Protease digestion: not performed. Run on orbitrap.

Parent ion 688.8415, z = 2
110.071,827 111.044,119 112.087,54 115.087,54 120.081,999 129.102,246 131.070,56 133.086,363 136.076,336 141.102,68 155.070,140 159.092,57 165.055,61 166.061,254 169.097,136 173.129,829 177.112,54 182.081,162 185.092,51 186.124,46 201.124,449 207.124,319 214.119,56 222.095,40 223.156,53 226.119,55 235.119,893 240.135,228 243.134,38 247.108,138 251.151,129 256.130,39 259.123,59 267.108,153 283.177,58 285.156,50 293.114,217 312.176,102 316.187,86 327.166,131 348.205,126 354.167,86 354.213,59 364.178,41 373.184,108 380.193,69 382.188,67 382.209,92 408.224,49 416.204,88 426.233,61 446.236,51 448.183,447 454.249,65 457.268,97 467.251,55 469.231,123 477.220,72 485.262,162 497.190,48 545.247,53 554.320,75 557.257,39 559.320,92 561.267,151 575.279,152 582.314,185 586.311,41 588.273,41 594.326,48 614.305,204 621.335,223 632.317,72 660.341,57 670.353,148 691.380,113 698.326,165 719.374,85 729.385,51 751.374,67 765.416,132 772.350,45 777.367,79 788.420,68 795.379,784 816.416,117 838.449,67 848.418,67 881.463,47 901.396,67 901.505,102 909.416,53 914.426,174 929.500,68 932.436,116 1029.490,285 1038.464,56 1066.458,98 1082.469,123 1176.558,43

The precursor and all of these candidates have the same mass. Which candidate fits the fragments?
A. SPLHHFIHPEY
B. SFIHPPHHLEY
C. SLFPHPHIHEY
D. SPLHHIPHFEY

Answer: C
b and y ions that find a matching peak: 4 for A, 7 for B, 11 for C and 2 for D.

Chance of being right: 99%
Fragment assignments:
m/z 110.071: imm H
m/z 120.081: imm F
m/z 136.076: imm Y
m/z 173.129: a2+
m/z 182.081: y1+
m/z 201.124: b2+
m/z 207.124: internal-PH-CO
m/z 223.156: internal-HI-CO
m/z 235.119: internal-PH
m/z 251.151: internal-HI
m/z 267.108: internal-HE
m/z 293.114: y2-H2O+
m/z 348.205: internal-PHI
m/z 380.193: internal-IHE
m/z 382.188: internal-FPH
m/z 448.183: y3+
m/z 469.231: internal-PHPH
m/z 485.262: internal-HPHI
m/z 561.267: y4+
m/z 582.314: internal-PHPHI
m/z 614.305: internal-PHIHE
m/z 698.326: y5+
m/z 719.374: internal-PHPHIH
m/z 777.367: y6-H2O+
m/z 788.420: a7+
m/z 795.379: y6+
m/z 816.416: b7+
m/z 901.505: a8+
m/z 914.426: y7-H2O+
m/z 929.500: b8+
m/z 932.436: y7+
m/z 1029.490: y8+
m/z 1176.558: y9+